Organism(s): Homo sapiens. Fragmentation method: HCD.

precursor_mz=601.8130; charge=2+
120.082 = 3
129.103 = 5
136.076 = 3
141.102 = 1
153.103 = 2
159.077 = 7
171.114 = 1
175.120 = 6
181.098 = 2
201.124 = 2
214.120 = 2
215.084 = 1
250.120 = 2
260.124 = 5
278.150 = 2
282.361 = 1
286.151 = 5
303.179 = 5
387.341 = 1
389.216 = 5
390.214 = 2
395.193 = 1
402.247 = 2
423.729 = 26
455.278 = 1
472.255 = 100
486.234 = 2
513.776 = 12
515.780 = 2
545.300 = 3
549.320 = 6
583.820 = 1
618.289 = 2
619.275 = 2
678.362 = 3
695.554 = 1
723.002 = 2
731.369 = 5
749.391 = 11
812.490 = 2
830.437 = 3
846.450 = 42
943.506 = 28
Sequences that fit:
  TGTPPAEFVQR - near certain
Mods: none
Theoretical neutral mass: 1201.6091 Da
Precursor error: +1.9 ppm
Share of listed intensity explained: 82%
Source protein: Mitogen-activated protein kinase 12 (MAPK12, P53778)
Residues: 242-252
Species: Homo sapiens
Fragment matches:
472.255 → y8^2+
846.450 → y7
943.506 → y8
423.729 → y7^2+
513.776 → y9-H2O^2+
749.391 → y6
159.077 → b2
549.320 → y4
175.120 → y1
303.179 → y2
260.124 → b3
286.151 → y2-NH3
678.362 → y5
120.082 → F immonium
402.247 → y3
395.193 → internal-PPAE